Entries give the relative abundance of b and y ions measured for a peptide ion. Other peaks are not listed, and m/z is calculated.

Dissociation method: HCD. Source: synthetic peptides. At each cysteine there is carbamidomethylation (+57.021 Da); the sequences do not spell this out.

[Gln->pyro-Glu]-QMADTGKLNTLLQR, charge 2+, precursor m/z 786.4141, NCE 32
<pre>
175.119 : 270 (y1+)
243.080 : 90 (b2+)
303.178 : 220 (y2+)
314.117 : 150 (b3+)
358.158 : 20 (b7++)
416.262 : 260 (y3+)
429.144 : 170 (b4+)
493.311 : 160 (y8++)
521.822 : 170 (y9++)
522.245 : 10 (b10++)
529.346 : 180 (y4+)
530.192 : 270 (b5+)
572.346 : 520 (y10++)
587.213 : 70 (b6+)
629.859 : 130 (y11++)
630.393 : 290 (y5+)
665.378 : 110 (y12++)
715.308 : 20 (b7+)
730.898 : 20 (y13++)
744.436 : 830 (y6+)
828.392 : 150 (b8+)
857.520 : 1000 (y7+)
942.435 : 50 (b9+)
985.615 : 180 (y8+)
1042.637 : 440 (y9+)
1143.684 : 130 (y10+)
1156.567 : 20 (b11+)
1258.711 : 60 (y11+)
1329.749 : 20 (y12+)
</pre>

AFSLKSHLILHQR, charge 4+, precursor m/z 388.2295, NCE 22
<pre>
175.119 : 20 (y1+)
219.113 : 70 (b2+)
220.622 : 20 (y3++)
277.164 : 20 (y4++)
303.178 : 30 (y2+)
333.706 : 70 (y5++)
377.896 : 40 (y9+++)
390.248 : 70 (y6++)
415.591 : 60 (y10+++)
440.236 : 70 (y3+)
444.602 : 1000 (y11+++)
458.777 : 20 (y7++)
493.625 : 280 (y12+++)
502.293 : 80 (y8++)
553.320 : 150 (y4+)
566.341 : 150 (y9++)
622.883 : 20 (y10++)
666.405 : 100 (y5+)
779.489 : 20 (y6+)
</pre>

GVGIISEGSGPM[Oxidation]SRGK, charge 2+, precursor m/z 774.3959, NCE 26
<pre>
147.113 : 30 (y1+)
157.097 : 30 (b2+)
204.134 : 30 (y2+)
214.119 : 240 (b3+)
327.203 : 590 (b4+)
440.287 : 210 (b5+)
447.267 : 50 (y4+)
527.319 : 60 (b6+)
554.756 : 180 (y11++)
611.298 : 490 (y12++)
656.361 : 130 (b7+)
667.840 : 140 (y13++)
691.356 : 150 (y6+)
696.351 : 730 (y14++)
748.377 : 250 (y7+)
800.415 : 50 (b9+)
835.409 : 200 (y8+)
892.431 : 680 (y9+)
1021.473 : 320 (y10+)
1108.505 : 1000 (y11+)
1221.589 : 700 (y12+)
</pre>

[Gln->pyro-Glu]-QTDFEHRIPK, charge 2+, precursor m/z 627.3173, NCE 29
<pre>
147.113 : 80 (y1+)
244.166 : 1000 (y2+)
325.708 : 130 (y5++)
328.114 : 60 (b3+)
357.250 : 80 (y3+)
390.230 : 60 (y6++)
449.196 : 240 (b7++)
463.764 : 430 (y7++)
475.182 : 80 (b4+)
505.738 : 200 (b8++)
513.351 : 220 (y4+)
521.277 : 80 (y8++)
554.265 : 100 (b9++)
604.225 : 20 (b5+)
650.410 : 400 (y5+)
741.284 : 90 (b6+)
779.452 : 120 (y6+)
897.385 : 300 (b7+)
926.521 : 10 (y7+)
1010.469 : 490 (b8+)
</pre>